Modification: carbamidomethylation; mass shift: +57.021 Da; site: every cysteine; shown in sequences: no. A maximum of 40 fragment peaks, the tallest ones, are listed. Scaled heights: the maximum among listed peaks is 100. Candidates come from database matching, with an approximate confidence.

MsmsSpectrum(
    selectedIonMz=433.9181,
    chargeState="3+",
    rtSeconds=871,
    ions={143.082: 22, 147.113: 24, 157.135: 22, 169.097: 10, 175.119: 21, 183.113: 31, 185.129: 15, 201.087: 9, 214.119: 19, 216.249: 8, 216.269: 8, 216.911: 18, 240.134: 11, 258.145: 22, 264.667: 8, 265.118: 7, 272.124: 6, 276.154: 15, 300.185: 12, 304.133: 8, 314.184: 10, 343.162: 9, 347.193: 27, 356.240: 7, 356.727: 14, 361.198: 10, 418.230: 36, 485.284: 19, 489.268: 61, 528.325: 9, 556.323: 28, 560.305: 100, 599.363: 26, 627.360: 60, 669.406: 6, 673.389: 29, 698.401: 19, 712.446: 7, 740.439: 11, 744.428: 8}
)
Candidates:
1. RKAEAALAAAAEK (almost certain)
Mods: none; Elemental formula: C55H98N18O18; Matched intensity: 76%; Protein: Selenoprotein H (SELENOH, A0AAA9TXF1); Neutral mass: 1298.732 Da; Residues the ladder does not order: R1-A3
Fragment matches: internal-AA at 143.082 | y1 at 147.113 | internal-AL-CO at 157.135 | internal-AL at 185.129 | internal-AE at 201.087 | internal-AAA at 214.119 | y2-H2O at 258.145 | internal-AEA at 272.124 | y2 at 276.154 | b6^2 at 314.184 | internal-AEAA at 343.162 | y3 at 347.193 | b3 at 356.240 | y4 at 418.230 | b4 at 485.284 | y5 at 489.268 | a5 at 528.325 | b5 at 556.323 | y6 at 560.305 | a6 at 599.363 | b6 at 627.360 | y7 at 673.389 | a7 at 712.446 | b7 at 740.439 | y8 at 744.428

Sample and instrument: Sample organism: Bos taurus. Experimental condition: material: anterior pituitary; time: 21 weeks of age. Cleaved with trypsin. The mass spectrometer used was Q Exactive HF, with HCD as the fragmentation method.